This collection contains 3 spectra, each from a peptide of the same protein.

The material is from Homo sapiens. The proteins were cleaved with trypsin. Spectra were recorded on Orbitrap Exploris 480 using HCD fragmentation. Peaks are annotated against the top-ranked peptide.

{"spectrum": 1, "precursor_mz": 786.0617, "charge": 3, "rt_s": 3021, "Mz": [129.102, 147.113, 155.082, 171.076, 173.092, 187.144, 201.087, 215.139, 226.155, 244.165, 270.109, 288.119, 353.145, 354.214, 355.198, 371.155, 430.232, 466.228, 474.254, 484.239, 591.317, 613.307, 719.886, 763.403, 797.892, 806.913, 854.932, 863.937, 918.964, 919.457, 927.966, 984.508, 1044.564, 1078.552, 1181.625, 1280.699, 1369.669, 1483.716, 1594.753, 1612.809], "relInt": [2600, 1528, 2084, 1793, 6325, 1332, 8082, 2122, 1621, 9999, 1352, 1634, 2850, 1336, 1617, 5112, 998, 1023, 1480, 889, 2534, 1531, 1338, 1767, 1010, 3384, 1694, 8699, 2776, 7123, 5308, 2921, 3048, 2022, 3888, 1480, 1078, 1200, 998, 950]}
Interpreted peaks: 147.113 is y1; 244.165 is y2; 1044.564 is y9; 1181.625 is y10; 591.317 is y10²⁺; 1280.699 is y11; 719.886 is y13²⁺; 763.403 is y14²⁺; 1612.809 is y15; 806.913 is y15²⁺; 863.937 is y16²⁺; 927.966 is y17²⁺; 984.508 is y18²⁺; 1078.552 is y20²⁺; 201.087 is b2; 288.119 is b3; 129.102 is y1-H2O; 226.155 is y2-H2O; 354.214 is y3-H2O; 355.198 is y3-NH3; 854.932 is y16-H2O²⁺; 918.964 is y17-H2O²⁺; 919.457 is y17-NH3²⁺; 270.109 is b3-H2O; 371.155 is b4-H2O; 484.239 is b5-H2O; 173.092 is a2; 187.144 is int(TL-CO); 215.139 is int(TL); 430.232 is int(STLQ)
Sequence: AESTLQNSSSAVHTESNKLQPK
Match confidence: 99%

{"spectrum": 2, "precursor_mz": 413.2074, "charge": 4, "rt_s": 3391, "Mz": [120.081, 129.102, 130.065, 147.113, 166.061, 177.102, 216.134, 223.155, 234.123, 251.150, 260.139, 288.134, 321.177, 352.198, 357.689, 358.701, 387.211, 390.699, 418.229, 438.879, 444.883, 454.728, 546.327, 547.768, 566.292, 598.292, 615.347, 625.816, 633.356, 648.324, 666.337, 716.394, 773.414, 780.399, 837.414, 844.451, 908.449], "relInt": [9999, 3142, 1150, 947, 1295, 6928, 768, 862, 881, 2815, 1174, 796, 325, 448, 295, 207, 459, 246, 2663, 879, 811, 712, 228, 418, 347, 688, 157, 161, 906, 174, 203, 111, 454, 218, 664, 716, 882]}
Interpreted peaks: 147.113 is y1; 321.177 is y3; 418.229 is y4; 546.327 is y5; 633.356 is y6; 780.399 is y7; 390.699 is y7²⁺; 837.414 is y8; 908.449 is y9; 454.728 is y9²⁺; 547.768 is y10²⁺; 598.292 is y11²⁺; 444.883 is y12³⁺; 129.102 is y1-H2O; 216.134 is y2-H2O; 615.347 is y6-H2O; 716.394 is y7-CH4SO; 358.701 is y7-CH4SO²⁺; 773.414 is y8-CH4SO; 844.451 is y9-CH4SO; 566.292 is y11-CH4SO²⁺; 177.102 is a2; 223.155 is int(LH-CO); 251.150 is int(LH); 260.139 is int(TW-CO); 288.134 is int(TW); 352.198 is int(LHT); 120.081 is imm. F
Sequence: GFLHTWAGM[+15.9949]SKPSSK
Match confidence: 99%

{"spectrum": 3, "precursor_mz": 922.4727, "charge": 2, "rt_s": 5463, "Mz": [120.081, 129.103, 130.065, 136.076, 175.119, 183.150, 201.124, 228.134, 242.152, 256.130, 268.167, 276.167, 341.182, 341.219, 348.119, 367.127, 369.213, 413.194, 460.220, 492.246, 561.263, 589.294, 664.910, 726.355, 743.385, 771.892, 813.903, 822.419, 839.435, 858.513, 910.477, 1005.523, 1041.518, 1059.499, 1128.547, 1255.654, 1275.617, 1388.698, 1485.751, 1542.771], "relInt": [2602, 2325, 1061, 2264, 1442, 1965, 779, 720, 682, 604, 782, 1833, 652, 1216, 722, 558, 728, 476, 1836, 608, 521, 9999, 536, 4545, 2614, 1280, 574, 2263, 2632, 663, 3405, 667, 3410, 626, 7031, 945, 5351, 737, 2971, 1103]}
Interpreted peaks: 175.119 is y1; 276.167 is y2; 492.246 is y4; 589.294 is y5; 726.355 is y6; 839.435 is y7; 910.477 is y8; 1041.518 is y9; 1128.547 is y10; 1275.617 is y11; 1388.698 is y12; 1485.751 is y13; 743.385 is y13²⁺; 1542.771 is y14; 771.892 is y14²⁺; 822.419 is y15²⁺; 201.124 is b2; 1255.654 is b12; 813.903 is y15-NH3²⁺; 341.182 is b4-H2O; 256.130 is int(TGP); 268.167 is int(GPI); 369.213 is int(TGPI); 120.081 is imm. F
Sequence: VTTGPIFSMALHPSETR
Match confidence: 99%

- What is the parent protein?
  WD repeat-containing protein 76 (WDR76, Q9H967).

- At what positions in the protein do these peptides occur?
  AESTLQNSSSAVHTESNKLQPK (105-126), GFLHTWAGMSKPSSK (268-282), VTTGPIFSMALHPSETR (311-327).

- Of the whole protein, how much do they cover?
  Covered: 54 of 626 residues = 9%.